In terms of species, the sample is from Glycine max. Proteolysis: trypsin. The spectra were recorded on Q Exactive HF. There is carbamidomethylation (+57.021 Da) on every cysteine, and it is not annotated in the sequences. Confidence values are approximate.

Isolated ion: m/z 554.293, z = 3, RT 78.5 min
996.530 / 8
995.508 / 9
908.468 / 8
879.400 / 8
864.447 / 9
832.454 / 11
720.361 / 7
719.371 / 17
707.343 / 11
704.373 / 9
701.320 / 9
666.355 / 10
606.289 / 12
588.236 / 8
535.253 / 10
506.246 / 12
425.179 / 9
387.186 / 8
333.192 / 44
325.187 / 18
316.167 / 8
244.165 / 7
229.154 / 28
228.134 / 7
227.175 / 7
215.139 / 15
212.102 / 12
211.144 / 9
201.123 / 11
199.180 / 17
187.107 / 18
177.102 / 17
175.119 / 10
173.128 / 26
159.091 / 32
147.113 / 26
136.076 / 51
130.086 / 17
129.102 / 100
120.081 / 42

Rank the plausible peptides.
  LKTEGHYIIASDWK 98%

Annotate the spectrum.
y1-H2O 129.102, y1-NH3 130.086, immonium Y 136.076, y1 147.113, immonium W 159.091, y2-NH3 316.167, y2 333.192, int. IASD 387.186, int. TEGH 425.179, y4 535.253, y5 606.289, b6 666.355, y6 719.371, y7 832.454

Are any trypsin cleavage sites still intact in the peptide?
1, after K2.

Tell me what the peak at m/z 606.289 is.
At m/z 606.289: y5, corresponding to the last 5 residues (ASDWK), charge 1+.

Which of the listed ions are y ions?
y1, y2, y4, y5, y6 and y7.

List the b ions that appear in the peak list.
b6.